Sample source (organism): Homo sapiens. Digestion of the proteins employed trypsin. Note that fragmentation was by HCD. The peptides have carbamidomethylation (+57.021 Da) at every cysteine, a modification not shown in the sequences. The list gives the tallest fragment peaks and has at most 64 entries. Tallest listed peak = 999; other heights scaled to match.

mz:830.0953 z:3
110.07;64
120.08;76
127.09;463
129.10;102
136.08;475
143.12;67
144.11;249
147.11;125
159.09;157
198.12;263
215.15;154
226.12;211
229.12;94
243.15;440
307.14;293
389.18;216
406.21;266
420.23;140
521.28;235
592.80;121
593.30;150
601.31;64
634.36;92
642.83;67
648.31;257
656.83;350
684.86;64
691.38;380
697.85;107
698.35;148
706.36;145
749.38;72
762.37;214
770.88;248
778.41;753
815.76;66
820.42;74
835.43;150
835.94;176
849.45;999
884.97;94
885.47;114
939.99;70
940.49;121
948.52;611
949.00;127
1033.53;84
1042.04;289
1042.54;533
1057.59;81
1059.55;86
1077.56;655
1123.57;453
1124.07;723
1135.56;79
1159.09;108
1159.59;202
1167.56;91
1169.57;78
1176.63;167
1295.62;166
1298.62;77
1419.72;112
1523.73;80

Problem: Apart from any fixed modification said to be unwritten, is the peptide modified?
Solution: Yes. The peptide carries the following: carbamylation on the N-terminus.

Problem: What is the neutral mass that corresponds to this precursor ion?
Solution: The m/z less the proton mass (1.00728), all multiplied by 3, is 2487.264 Da.

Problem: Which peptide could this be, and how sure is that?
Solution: [Carbamyl]-KAYWQVHLDQVEVASGLTLCK
Assignment confidence: high

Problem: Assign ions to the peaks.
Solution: Imm-H 110.07, y1-18 129.10, Imm-Y 136.08, a1 144.11, y1 147.11, Imm-W 159.09, a2 215.15, b2-17 226.12, LD internal 229.12, b2 243.15, y2 307.14, b3-17 389.18, b3 406.21, y3 420.23, y4 521.28, b9^2 592.80, b9^2+i 593.30, y5 634.36, b10-17^2 648.31, b10^2 656.83, y6 691.38, b11-17^2 697.85, b11-17^2+i 698.35, b11^2 706.36, y19^3 749.38, b12-17^2 762.37, b12^2 770.88, y7 778.41, b13^2 820.42, y15^2 835.43, y15^2+i 835.94, y8 849.45, y16^2 884.97, y16^2+i 885.47, y17-18^2 939.99, y17-18^2+i 940.49, y9 948.52, y17^2 949.00, y18-17^2 1033.53, y18^2 1042.04, y18^2+i 1042.54, y10-18 1059.55, y10 1077.56, y19^2 1123.57, y19^2+i 1124.07, y20^2 1159.09, y20^2+i 1159.59, b9-17 1167.56, y11 1176.63, b10-17 1295.62, y13 1419.72, b12-17 1523.73